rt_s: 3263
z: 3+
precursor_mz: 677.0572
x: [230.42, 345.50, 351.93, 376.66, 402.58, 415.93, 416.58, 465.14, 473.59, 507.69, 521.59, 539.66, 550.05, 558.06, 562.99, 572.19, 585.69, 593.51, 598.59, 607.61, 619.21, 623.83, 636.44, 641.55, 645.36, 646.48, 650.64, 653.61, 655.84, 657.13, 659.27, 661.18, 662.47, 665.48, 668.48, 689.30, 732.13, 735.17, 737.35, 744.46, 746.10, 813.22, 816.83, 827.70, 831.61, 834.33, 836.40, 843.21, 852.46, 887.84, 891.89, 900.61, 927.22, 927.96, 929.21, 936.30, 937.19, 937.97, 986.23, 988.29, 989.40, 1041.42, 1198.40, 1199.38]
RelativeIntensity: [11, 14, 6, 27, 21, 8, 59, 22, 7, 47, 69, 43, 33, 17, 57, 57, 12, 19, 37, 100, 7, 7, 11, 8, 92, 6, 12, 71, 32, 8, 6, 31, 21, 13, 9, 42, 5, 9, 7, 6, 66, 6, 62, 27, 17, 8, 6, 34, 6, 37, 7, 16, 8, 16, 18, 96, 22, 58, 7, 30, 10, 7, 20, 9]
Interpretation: [TMT6plex]-DK[TMT6plex]EPLTAYNYK[TMT6plex] (near certain)
Modifications: a TMT 6/10/11-plex tag on the N-terminus, a TMT 6/10/11-plex tag on K2 and a TMT 6/10/11-plex tag on K11 | Matched intensity: 46% | Backbone bonds with an ion: 9 of 10 | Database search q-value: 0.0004 | Protein match: Multiple inositol polyphosphate phosphatase 1 (MINPP1, Q9UNW1) | Location: 386-396 | Observed mass: 2028.150 Da | Residues the ladder does not order: L5-T6
Matched peaks:
345.50: b1
351.93: b2++
376.66: y1
416.58: b3++
465.14: b4++
521.59: b5++ or y2-H2O
539.66: y2
572.19: b6++
607.61: b7++
653.61: y3
689.30: b8++
737.35: b9-H2O++
746.10: b9++
816.83: y4
827.70: b10++
831.61: b3
834.33: y10-H2O++
843.21: y10++
887.84: y5

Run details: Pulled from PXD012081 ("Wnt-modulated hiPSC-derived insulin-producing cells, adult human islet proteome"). Species of origin: Homo sapiens. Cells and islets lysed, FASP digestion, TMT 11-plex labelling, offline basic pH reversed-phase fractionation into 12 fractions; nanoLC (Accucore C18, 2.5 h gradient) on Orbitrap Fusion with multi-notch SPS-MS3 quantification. Experimental condition: run type: fraction series; material: hiPSC-derived pancreatic endocrine cells and adult pancreatic islets (mixed in TMT pool); extract: basic pH reversed-phase peptide fraction. The digesting enzyme was trypsin. Mass spectrometer: Orbitrap Fusion. Fragmentation method: CID. Expect fragment mass errors of up to 0.5 m/z.